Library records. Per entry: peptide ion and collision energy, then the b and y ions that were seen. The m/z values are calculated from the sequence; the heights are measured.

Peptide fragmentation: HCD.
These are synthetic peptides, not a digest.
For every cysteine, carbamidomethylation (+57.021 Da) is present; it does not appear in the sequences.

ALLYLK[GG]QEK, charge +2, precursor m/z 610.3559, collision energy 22
[1073.60,13] = b8
[1035.58,53] = y7
[944.56,4] = b7
[922.50,97] = y6
[816.50,12] = b6
[759.44,54] = y5
[646.35,43] = y4
[574.84,9] = y8^2
[574.36,12] = b5
[518.30,100] = y7^2
[461.75,13] = y6^2
[461.28,16] = b4
[404.21,12] = y3
[298.21,44] = b3
[276.16,5] = y2
[185.13,46] = b2
[147.11,10] = y1

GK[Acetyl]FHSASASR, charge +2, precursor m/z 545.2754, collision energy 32
[915.43,5] = b9
[862.42,67] = y8
[828.40,2] = b8
[757.36,2] = b7
[715.35,82] = y7
[670.33,2] = b6
[599.29,10] = b5
[578.29,100] = y6
[512.26,14] = b4
[491.26,29] = y5
[431.71,43] = y8^2
[420.22,13] = y4
[375.20,13] = b3
[358.18,52] = y7^2
[333.19,5] = y3
[262.15,2] = y2
[228.13,67] = b2
[175.12,12] = y1

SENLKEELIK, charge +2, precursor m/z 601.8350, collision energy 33
[1056.56,8] = b9
[986.59,26] = y8
[872.55,23] = y7
[830.39,44] = b7
[759.46,59] = y6
[701.35,11] = b6
[631.37,34] = y5
[572.30,3] = b5
[558.32,7] = y9^2
[502.32,16] = y4
[493.80,30] = y8^2
[444.21,13] = b4
[436.78,4] = y7^2
[415.70,3] = b7^2
[373.28,14] = y3
[331.12,51] = b3
[260.20,31] = y2
[217.08,55] = b2
[147.11,100] = y1

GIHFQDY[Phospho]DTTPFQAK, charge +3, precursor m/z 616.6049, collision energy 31
[1157.43,6] = b9
[1056.38,18] = b8
[941.36,9] = b7
[907.45,4] = y8
[792.43,6] = y7
[698.33,16] = b6
[691.38,15] = y6
[590.33,100] = y5
[583.30,10] = b5
[579.22,6] = b9^2
[528.69,3] = b8^2
[493.28,16] = y4
[471.18,4] = b7^2
[455.24,6] = b4
[346.21,9] = y3
[308.17,19] = b3
[295.67,37] = y5^2
[218.15,9] = y2
[171.11,3] = b2
[147.11,14] = y1

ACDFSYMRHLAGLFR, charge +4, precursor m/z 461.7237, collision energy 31
[813.47,5] = y7
[806.91,16] = y13^2
[749.39,38] = y12^2
[675.86,100] = y11^2
[632.34,37] = y10^2
[591.62,14] = y14^3
[584.74,5] = b9^2
[563.33,47] = y5
[550.81,23] = y9^2
[538.27,14] = y13^3
[499.93,13] = y12^3
[492.29,39] = y4
[485.29,8] = y8^2
[450.91,6] = y11^3
[435.27,3] = y3
[407.24,1] = y7^2
[347.10,3] = b3
[322.19,7] = y2
[232.08,11] = b2
[175.12,10] = y1

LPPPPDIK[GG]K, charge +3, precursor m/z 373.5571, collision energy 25
[811.47,27] = y6
[714.41,37] = y5
[617.36,22] = y4
[503.29,25] = y8^2
[502.33,21] = y3
[454.76,100] = y7^2
[406.24,99] = y6^2
[405.25,28] = b4
[389.25,36] = y2
[357.71,14] = y5^2
[308.20,14] = b3
[251.67,4] = y3^2
[211.14,31] = b2
[147.11,24] = y1

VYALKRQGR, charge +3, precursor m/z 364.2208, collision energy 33
[516.30,4] = y4
[496.29,100] = y8^2
[414.76,83] = y7^2
[379.24,15] = y6^2
[360.20,12] = y3
[322.70,4] = y5^2
[232.14,3] = y2
[175.12,43] = y1

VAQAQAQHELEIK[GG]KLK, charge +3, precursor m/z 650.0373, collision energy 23
[985.64,2] = y7
[925.02,38] = y15^2
[901.50,5] = b15^2
[889.50,78] = y14^2
[872.56,3] = y6
[825.47,100] = y13^2
[789.95,37] = y12^2
[743.51,3] = y5
[725.92,25] = y11^2
[690.40,5] = y10^2
[630.43,3] = y4
[626.37,5] = y9^2
[603.30,4] = b11^2
[569.30,2] = b6
[498.27,4] = b5
[493.32,2] = y7^2
[482.24,3] = b9^2
[372.26,2] = y5^2
[370.21,7] = b4
[299.17,20] = b3
[171.11,23] = b2
[147.11,4] = y1

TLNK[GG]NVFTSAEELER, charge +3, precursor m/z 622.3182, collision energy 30
[1294.63,5] = y11
[1180.58,4] = y10
[1081.52,31] = y9
[1032.55,3] = b8
[934.45,100] = y8
[931.50,11] = b7
[833.40,92] = y7
[825.91,11] = y13^2
[784.43,33] = b6
[768.89,5] = y12^2
[746.37,56] = y6
[685.36,12] = b5
[675.33,71] = y5
[571.32,9] = b4
[546.29,34] = y4
[541.26,2] = y9^2
[516.78,5] = b8^2
[467.73,4] = y8^2
[466.25,8] = b7^2
[417.25,17] = y3
[392.72,6] = b6^2
[343.19,2] = b5^2
[338.17,1] = y5^2
[329.18,4] = b3
[304.16,9] = y2
[215.14,33] = b2
[175.12,18] = y1

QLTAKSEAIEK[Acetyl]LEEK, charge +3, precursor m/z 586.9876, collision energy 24
[1217.63,3] = y10
[1071.57,9] = b10
[1001.55,14] = y8
[930.51,20] = y7
[829.44,7] = b8
[817.43,92] = y6
[815.95,13] = y14^2
[759.41,100] = y13^2
[688.39,42] = y5
[518.28,22] = y4
[501.28,11] = y8^2
[465.76,22] = y7^2
[409.22,12] = y6^2
[405.20,13] = y3
[344.70,6] = y5^2
[276.16,13] = y2
[242.15,14] = b2
[147.11,7] = y1

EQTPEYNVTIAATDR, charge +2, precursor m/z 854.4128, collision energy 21
[1450.72,18] = y13
[1349.67,78] = y12
[1123.57,17] = y10
[960.51,19] = y9
[846.47,11] = y8
[747.40,25] = y7
[725.86,45] = y13^2
[675.34,100] = y12^2
[646.35,9] = y6
[533.27,31] = y5
[462.23,12] = y4
[391.19,12] = y3
[359.16,25] = b3
[258.11,18] = b2

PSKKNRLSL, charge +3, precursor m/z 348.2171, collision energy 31
[858.55,8] = y7
[730.46,100] = y6
[602.36,55] = y5
[488.32,9] = y4
[473.30,25] = y8^2
[456.27,6] = b8^2
[429.78,17] = y7^2
[412.76,7] = b7^2
[365.73,6] = y6^2
[356.22,8] = b6^2
[313.19,2] = b3
[219.13,12] = y2
[185.09,6] = b2
[157.10,20] = b3^2
[132.10,25] = y1

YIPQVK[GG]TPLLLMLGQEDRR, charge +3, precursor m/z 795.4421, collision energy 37
[1440.80,5] = y12
[1154.66,8] = b9
[1117.58,6] = y9
[1054.59,63] = y17^2
[1006.06,26] = y16^2
[1004.49,7] = y8
[942.03,100] = y15^2
[892.50,78] = y14^2
[771.43,66] = y13^2
[760.37,7] = y6
[720.90,95] = y12^2
[615.83,6] = y10^2
[559.29,9] = y9^2
[502.75,4] = y8^2
[446.25,5] = y3
[437.23,5] = y7^2
[331.22,49] = y2
[277.15,9] = b2
[223.63,4] = y3^2
[175.12,44] = y1
[166.11,35] = y2^2

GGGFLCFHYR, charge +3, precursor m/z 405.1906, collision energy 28
[895.42,15] = y6
[782.34,50] = y5
[622.31,49] = y4
[578.77,2] = y9^2
[550.26,17] = y8^2
[521.75,21] = y7^2
[475.24,25] = y3
[448.22,100] = y6^2
[391.67,56] = y5^2
[338.18,19] = y2
[319.14,1] = b4
[311.66,5] = y4^2
[238.12,5] = y3^2
[175.12,8] = y1
[172.07,6] = b3
[115.05,27] = b2